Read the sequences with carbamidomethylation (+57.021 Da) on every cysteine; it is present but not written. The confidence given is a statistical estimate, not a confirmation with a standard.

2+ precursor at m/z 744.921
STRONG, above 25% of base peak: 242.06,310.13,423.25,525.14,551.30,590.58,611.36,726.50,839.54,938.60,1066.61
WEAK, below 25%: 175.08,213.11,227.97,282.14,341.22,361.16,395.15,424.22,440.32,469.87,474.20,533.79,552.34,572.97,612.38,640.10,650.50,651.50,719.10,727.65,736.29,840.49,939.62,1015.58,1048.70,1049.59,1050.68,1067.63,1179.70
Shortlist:
1. [Gln->pyro-Glu]-QVVLQVLDHLWR: confident, 99%
Elemental formula: C70H109N19O17
Calculated monoisotopic mass: 1487.8249 Da
Bonds covered: 10 of 11
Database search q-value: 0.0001
From protein: Protein translocase subunit SecA (secA, B7KUB4)
Position in protein: 797-808
Taxon: Methylorubrum extorquens
Precursor neutral mass: 1487.827 Da
Order not shown by the fragments: Q1-V2
Fragment annotation:
y6	839.54
y7	938.60
y4	611.36
y5	726.50
b4	423.25
y9(2+)	590.58
y8	1066.61
b3	310.13
b5	551.30
b6	650.50
y2	361.16
y6 13C	840.49
y8-17	1049.59
y10(2+)	640.10
y8 13C	1067.63
y7 13C	939.62
y3	474.20
y1	175.08
y8(2+)	533.79
y9	1179.70
a3	282.14
b5 13C	552.34
y7(2+)	469.87
y5 13C	727.65
y4 13C	612.38
b9	1015.58
y8-18	1048.70
b4 13C	424.22
b6 13C	651.50
y8-17 13C	1050.68

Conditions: The material is from Methylorubrum extorquens PA1. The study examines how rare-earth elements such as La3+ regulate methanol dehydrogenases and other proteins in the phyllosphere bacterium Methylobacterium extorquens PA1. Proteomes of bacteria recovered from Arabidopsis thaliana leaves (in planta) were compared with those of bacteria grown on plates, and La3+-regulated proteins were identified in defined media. Sample details: strain: PA1; material: bacterial cells. Peptides were generated by digestion with trypsin. These are HCD spectra acquired on Orbitrap Fusion. Fragment m/z values are accurate only to about 0.5.